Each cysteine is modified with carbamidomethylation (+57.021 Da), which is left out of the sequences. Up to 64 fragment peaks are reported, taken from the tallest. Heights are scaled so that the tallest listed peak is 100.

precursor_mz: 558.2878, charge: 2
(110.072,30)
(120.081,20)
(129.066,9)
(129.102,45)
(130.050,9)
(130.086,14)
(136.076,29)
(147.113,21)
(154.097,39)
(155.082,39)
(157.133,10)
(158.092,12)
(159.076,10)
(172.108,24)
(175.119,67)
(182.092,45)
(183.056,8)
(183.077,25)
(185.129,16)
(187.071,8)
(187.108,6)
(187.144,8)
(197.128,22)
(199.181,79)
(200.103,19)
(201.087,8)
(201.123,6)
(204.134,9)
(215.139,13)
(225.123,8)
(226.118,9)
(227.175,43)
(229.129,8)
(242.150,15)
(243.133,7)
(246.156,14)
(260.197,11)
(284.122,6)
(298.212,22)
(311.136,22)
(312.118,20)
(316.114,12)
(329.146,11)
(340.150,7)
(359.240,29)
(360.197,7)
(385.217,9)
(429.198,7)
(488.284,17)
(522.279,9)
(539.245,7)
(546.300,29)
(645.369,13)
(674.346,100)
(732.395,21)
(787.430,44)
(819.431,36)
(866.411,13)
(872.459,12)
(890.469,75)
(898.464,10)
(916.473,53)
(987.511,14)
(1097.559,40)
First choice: QAEIDAEIAR
Confidence: secure, 99%
Precursor error: -0.7 ppm
Explained intensity: 40%
Backbone bonds with an ion: 8 of 9
Peak assignments:
158.09: y1-NH3
172.11: a2
175.12: y1
182.09: b2-H2O
183.08: b2-NH3
200.10: b2
229.13: y2-NH3
246.16: y2
311.14: b3-H2O
312.12: b3-NH3
316.11: internal DAE
329.15: b3
359.24: y3
385.22: y7-H2O²⁺
429.20: internal AEID
488.28: y4
539.25: b5-H2O
674.35: y6
787.43: y7
898.46: y8-H2O
916.47: y8
987.51: y9

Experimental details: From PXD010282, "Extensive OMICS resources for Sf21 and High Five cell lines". Organisms in this study: Spodoptera frugiperda and Trichoplusia ni. Sample conditions: strain: Sf21; material: cells; extract: tryptic peptides, high pH reversed-phase prefractionated; method: MaxQuant Andromeda peak list, HCD FTMS. Cleaved with trypsin. The peak lists were processed by MaxQuant, which moves fragments of known charge to their 1+ m/z.